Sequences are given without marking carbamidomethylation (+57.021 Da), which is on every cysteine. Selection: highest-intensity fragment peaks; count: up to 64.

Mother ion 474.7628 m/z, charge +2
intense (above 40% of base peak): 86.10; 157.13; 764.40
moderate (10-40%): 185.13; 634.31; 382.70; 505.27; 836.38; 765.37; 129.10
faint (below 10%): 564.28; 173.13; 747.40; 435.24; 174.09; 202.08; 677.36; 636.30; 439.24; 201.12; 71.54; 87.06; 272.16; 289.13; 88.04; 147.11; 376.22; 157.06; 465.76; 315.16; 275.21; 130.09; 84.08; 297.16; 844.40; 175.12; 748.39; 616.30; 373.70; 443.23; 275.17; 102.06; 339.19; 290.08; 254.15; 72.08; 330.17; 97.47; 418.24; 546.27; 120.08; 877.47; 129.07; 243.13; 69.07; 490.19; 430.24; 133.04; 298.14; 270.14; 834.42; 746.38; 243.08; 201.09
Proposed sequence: ALSLECKK (confidence 99%)
Modified residues: only the fixed ones | Molecular formula: C40H73N11O13S | Calculated mass: 947.5110 Da | Precursor mass error: +0.0 ppm | Share of listed intensity explained: 71% | Cleavages seen: 7 of 7 | Protein's organism: Homo sapiens | Observed mass: 947.511 Da | Order not fixed by the main ion series: none
Labelled peaks:
147.11	y1
275.21	y2
435.24	y3
564.28	y4
677.36	y5
339.19	y5^2
764.40	y6
382.70	y6^2
439.24	y7^2
185.13	b2
272.16	b3
129.10	y1-H2O
130.09	y1-NH3
546.27	y4-H2O
746.38	y6-H2O
373.70	y6-H2O^2
430.24	y7-H2O^2
254.15	b3-H2O
157.13	a2
465.76	parent-H2O^2
173.13	internal LS-CO
201.12	internal LS
243.13	internal LE
289.13	internal CK
290.08	internal EC
330.17	internal SLE
490.19	internal SLEC
84.08	K-NH3 immonium
86.10	L/I immonium
102.06	E immonium
133.04	C(cam) immonium

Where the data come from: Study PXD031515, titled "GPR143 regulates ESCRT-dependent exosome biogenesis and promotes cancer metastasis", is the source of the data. The sample was taken from Homo sapiens. Analysis was carried out on Q Exactive.